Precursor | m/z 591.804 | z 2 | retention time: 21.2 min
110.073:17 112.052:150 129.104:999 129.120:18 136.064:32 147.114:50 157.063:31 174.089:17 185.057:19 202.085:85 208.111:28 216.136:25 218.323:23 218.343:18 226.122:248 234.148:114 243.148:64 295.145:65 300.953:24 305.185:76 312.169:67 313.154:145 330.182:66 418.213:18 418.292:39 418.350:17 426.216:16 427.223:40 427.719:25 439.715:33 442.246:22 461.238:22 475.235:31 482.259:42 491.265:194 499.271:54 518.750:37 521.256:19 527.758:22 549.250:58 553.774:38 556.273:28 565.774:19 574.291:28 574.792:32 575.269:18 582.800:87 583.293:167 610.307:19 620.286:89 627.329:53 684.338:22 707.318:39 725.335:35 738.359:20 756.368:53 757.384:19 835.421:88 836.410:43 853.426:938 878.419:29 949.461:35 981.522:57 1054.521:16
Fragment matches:
imm. H 110.073
y1-H2O 129.104
y1 147.114
a2 174.089
b2-NH3 185.057
b2 202.085
y2-H2O 216.136
y2 234.148
internal-NK 243.148
y3 305.185
b3-H2O 312.169
b3-NH3 313.154
b3 330.182
y8-H2O^2 418.213
b8^2 439.715
y4 442.246
b9^2 475.235
y9-H2O^2 482.259
y9^2 491.265
y5 499.271
b10^2 518.750
internal-PEQGH 549.250
b5 556.273
p-H2O^2 582.800
p-NH3^2 583.293
y6-NH3 610.307
internal-PEQGHA 620.286
y6 627.329
b6 684.338
y7-H2O 738.359
y7 756.368
y8-H2O 835.421
y8 853.426
b8 878.419
b9 949.461
y9 981.522
Candidate: SNKPEQGHASK
Confidence: secure, 99%
Could also be: none
Modified residues: none
Calculated monoisotopic mass: 1181.5789 Da
Matched intensity: 78%
Bonds covered: 9 of 10
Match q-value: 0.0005
Termini: one end was not made by the enzyme

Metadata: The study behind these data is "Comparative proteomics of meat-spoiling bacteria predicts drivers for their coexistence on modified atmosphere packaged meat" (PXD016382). Sample details: material: bacterial cells; medium: meat simulation medium; time: exponential growth phase. The digesting enzyme was trypsin. Which instrument and fragmentation? Q Exactive HF-X and HCD.